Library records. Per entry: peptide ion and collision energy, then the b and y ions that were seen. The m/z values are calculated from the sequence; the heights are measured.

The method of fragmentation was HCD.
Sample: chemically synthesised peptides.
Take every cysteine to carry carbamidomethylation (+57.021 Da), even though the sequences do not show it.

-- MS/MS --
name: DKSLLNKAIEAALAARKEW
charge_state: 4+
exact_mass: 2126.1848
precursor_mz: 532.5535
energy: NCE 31
mass|RA %|assignment
1144.611|3|y10
1015.568|6|y9
944.531|6|y8
873.494|14|y7
870.504|5|b8
842.481|11|y15^2
799.467|6|b7
785.939|11|y14^2
760.410|36|y6
728.917|14|y13^2
689.373|19|y5
671.372|8|b6
664.870|52|y12^2
641.706|5|b18^3
629.351|100|y11^2
628.695|92|y17^3
627.856|9|b12^2
618.336|3|y4
599.684|16|y16^3
592.338|5|b11^2
572.809|55|y10^2
561.990|14|y15^3
557.329|12|b5
556.819|3|b10^2
524.295|20|y14^3
508.288|25|y9^2
492.298|5|b9^2
486.281|9|y13^3
472.769|9|y8^2
462.235|3|y3
444.245|11|b4
437.251|11|y7^2
435.756|12|b8^2
380.709|8|y6^2
345.190|2|y5^2
334.140|2|y2
331.161|9|b3
244.129|22|b2
205.097|14|y1

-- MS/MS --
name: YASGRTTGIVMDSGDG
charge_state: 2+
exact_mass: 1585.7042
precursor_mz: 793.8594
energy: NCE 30
mass|RA %|assignment
1423.648|2|y15
1396.653|4|b14
1352.611|13|y14
1339.631|7|b13
1265.579|4|y13
1252.599|34|b12
1208.558|1|y12
1137.572|49|b11
1006.532|100|b10
907.463|93|b9
794.379|24|b8
737.358|11|b7
680.256|15|y7
670.319|3|b13^2
636.310|5|b6
626.803|8|b12^2
581.187|30|y6
569.290|3|b11^2
535.262|6|b5
503.769|14|b10^2
454.235|12|b9^2
450.147|24|y5
397.693|2|b8^2
335.120|35|y4
322.140|4|b3
248.088|17|y3
235.108|23|b2
191.066|29|y2

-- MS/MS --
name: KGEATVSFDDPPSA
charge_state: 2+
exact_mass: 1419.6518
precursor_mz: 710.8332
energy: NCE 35
mass|RA %|assignment
1147.527|3|b11
1050.474|41|b10
935.447|12|b9
820.420|5|b8
673.352|10|b7
586.320|22|b6
574.267|3|b11^2
525.741|2|b10^2
487.251|8|b5
486.219|3|y5
386.203|10|b4
371.193|100|y4
337.179|1|b7^2
315.166|5|b3
274.140|61|y3
186.124|3|b2
177.087|8|y2

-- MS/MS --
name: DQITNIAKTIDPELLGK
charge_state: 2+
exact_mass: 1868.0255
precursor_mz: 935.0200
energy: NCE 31
mass|RA %|assignment
1552.822|4|b14
1512.863|5|y14
1439.738|4|b13
1411.816|5|y13
1297.773|6|y12
1213.642|35|b11
1184.688|25|y11
1113.651|16|y10
1098.615|6|b10
985.556|28|y9
884.509|8|y8
877.507|3|y16^2
813.477|3|y15^2
776.914|3|b14^2
771.425|12|y7
756.935|13|y14^2
756.389|11|b7
720.372|3|b13^2
706.411|5|y13^2
685.352|22|b6
656.398|100|y6
572.267|8|b5
458.225|8|b4
430.302|16|y4
357.177|24|b3
317.218|31|y3
244.093|63|b2
204.134|34|y2
147.113|13|y1

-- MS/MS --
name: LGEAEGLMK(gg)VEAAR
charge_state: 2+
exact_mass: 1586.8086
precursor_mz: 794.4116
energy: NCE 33
mass|RA %|assignment
1288.668|19|y11
1217.631|42|y10
1088.588|100|y9
1031.567|27|y8
918.483|69|y7
787.442|41|y6
644.838|7|y11^2
545.304|35|y5
522.263|59|b9^2
516.287|5|y8^2
500.235|4|b5
459.745|7|y7^2
446.236|24|y4
371.193|15|b4
317.193|20|y3
300.155|25|b3
246.156|69|y2
175.119|47|y1
171.113|28|b2

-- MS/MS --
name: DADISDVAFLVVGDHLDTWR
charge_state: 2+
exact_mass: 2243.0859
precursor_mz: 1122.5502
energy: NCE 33
mass|RA %|assignment
1829.918|2|y16
1627.859|5|y14
1528.791|31|y13
1457.754|33|y12
1310.685|46|y11
1197.601|67|y10
1146.568|1|b11
1098.533|76|y9
1047.499|7|b10
1029.518|5|y18^2
999.464|81|y8
972.005|2|y17^2
942.443|15|y7
934.415|19|b9
915.463|2|y16^2
871.947|3|y15^2
827.416|85|y6
814.433|3|y14^2
787.347|35|b8
764.899|6|y13^2
729.380|6|y12^2
716.310|28|b7
690.357|11|y5
655.846|4|y11^2
617.241|24|b6
577.273|16|y4
502.214|17|b5
462.246|48|y3
415.182|35|b4
361.198|7|y2
302.098|100|b3
187.071|17|b2
175.119|12|y1